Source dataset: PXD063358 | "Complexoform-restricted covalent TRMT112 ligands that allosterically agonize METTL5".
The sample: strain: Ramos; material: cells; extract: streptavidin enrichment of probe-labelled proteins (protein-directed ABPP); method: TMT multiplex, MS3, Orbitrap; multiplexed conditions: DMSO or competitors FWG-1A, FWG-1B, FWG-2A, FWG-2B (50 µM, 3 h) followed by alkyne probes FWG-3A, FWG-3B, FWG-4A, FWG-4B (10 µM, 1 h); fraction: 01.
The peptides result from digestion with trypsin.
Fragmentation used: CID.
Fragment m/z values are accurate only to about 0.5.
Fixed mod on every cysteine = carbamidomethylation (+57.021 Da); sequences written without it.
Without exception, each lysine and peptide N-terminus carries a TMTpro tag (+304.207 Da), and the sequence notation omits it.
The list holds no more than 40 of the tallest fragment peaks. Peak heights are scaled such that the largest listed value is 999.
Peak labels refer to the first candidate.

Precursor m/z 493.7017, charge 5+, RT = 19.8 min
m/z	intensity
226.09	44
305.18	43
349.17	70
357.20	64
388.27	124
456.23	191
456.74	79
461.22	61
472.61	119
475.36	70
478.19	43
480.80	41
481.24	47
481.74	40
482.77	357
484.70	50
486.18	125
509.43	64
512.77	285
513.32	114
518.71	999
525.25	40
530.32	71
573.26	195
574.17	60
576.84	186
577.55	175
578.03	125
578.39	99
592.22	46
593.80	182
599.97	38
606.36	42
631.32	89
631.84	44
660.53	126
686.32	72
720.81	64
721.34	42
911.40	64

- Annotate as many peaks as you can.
  349.17 = y3 | 456.23 = y8(2+) | 486.18 = y4 | 512.77 = b4(2+) | 518.71 = b6(3+) | 573.26 = y5 | 574.17 = y5+i | 592.22 = b3 | 593.80 = b8(3+) | 660.53 = b10(3+) | 686.32 = y6 | 720.81 = y10(2+) | 911.40 = y8

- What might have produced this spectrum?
  1. STVKPKPQLSHSSR: 99%

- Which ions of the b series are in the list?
  b3, b4, b6, b8 and b10.

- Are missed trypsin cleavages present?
  No site was missed.